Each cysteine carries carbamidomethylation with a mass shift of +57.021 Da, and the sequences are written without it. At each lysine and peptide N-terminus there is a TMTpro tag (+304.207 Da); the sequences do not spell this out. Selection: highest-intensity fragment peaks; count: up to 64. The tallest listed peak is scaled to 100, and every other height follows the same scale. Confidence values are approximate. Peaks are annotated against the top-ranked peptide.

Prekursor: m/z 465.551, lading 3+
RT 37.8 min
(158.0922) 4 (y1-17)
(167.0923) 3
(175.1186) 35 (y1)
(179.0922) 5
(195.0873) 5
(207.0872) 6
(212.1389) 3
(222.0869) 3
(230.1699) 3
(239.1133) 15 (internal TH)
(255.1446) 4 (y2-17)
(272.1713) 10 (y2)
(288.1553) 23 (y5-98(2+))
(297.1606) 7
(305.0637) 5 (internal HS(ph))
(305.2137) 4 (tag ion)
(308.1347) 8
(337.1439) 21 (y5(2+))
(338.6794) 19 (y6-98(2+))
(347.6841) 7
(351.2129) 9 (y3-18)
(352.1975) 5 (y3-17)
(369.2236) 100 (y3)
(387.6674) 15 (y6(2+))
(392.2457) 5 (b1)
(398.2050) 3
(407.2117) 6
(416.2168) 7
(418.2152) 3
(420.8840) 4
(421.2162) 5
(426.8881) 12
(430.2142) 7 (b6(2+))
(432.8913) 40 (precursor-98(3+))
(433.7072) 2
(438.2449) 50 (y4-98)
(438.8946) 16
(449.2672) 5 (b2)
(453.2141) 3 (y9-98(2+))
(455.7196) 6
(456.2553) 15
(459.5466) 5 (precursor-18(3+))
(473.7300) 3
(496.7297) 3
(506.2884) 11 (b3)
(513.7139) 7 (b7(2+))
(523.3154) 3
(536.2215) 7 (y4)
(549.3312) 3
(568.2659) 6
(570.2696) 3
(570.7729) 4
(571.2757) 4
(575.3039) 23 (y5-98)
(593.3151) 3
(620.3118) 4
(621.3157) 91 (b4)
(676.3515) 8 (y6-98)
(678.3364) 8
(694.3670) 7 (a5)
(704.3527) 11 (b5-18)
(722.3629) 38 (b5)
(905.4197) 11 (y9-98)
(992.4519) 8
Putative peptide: SGGDTHS(ph)PPR
Estimated confidence: 99%
PTMs: phosphorylation on S7
Monoisotopic mass: 1393.6312 Da
Matched intensity: 77%
Cleavages seen: 9 of 9
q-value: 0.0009
Protein: SLIT-ROBO Rho GTPase-activating protein 3 (SRGAP3, O43295)
Location: 868-877
Order not fixed by the main ion series: none

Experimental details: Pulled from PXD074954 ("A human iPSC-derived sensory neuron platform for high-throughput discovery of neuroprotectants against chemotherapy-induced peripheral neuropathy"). Sample organism: Homo sapiens. The sample: run type: fraction series; extract: Fe-NTA phosphopeptide enrichment; fraction: 8. Proteins were subjected to digestion with trypsin. Setup: Orbitrap Ascend, HCD.